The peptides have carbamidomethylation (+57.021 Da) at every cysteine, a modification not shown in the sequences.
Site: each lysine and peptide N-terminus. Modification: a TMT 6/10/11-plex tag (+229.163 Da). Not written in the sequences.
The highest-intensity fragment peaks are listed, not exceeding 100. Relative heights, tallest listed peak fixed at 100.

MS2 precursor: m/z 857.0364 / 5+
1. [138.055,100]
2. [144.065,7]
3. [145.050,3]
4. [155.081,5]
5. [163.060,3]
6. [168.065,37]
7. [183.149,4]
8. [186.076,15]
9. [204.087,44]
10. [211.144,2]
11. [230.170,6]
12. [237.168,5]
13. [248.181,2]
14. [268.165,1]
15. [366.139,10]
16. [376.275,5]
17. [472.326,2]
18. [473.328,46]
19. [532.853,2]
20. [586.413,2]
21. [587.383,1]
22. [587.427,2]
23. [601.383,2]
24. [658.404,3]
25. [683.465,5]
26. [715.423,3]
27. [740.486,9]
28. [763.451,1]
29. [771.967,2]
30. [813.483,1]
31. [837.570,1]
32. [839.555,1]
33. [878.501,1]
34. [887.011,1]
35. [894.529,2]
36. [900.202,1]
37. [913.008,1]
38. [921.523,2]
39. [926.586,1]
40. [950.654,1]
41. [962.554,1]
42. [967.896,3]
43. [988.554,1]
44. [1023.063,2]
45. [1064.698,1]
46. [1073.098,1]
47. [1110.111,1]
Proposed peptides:
1) KLHINHNN[Glycan:HexNAc3Hex6]LTESVGPLPK picked at isotope +1 (confidence 90%)
Modified residues: an N-glycan of composition HexNAc3Hex6 on N8; Molecular formula: C173[13C]12H306N33[15N]3O77; Explained intensity: 94%; Bonds covered: 15 of 17; From protein: Lumican (LUM, P51884); Protein positions: 120-137; Protein's organism: Homo sapiens; Neutral mass: 4280.146 Da (M+1 peak)
Peak identities: y1 = 376.28, y2 = 473.33, y2^2 = 237.17, y3 = 586.41, y4 = 683.47, y5 = 740.49, y6 = 839.56, y7 = 926.59, b1 = 587.43, b3 = 837.57, b4 = 950.65, b5 = 1064.70, b5^2 = 532.85, b6^2 = 601.38, b7^2 = 658.40, b8^2 = 715.42, b9^2 = 771.97, b11^2 = 887.01, b9-NH3^2 = 763.45, b10-H2O^2 = 813.48, b11-NH3^2 = 878.50, b12-H2O^2 = 921.52, HexNAc fragment oxonium = 138.06, HexNAc fragment oxonium = 144.07, HexNAc-2H2O oxonium = 168.07, HexNAc-H2O oxonium = 186.08, HexNAc oxonium = 204.09, HexHexNAc oxonium = 366.14, Y0^3 = 900.20, Y1^3 = 967.90, int(GP) = 155.08, int(PL-CO) = 183.15, int(PL) = 211.14, int(GPL) = 268.17, cleaved tag = 230.17

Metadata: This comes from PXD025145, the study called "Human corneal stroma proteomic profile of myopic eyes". The sample is from Homo sapiens. The sample: run type: fraction series; material: corneal stroma tissue (surgical lenticule); clinical group: myopia; tmt channels: low myopia (3 pools) and high myopia (3 pools); fraction: fraction 14. Proteolysis: trypsin. Spectra from Q Exactive, fragmentation method HCD.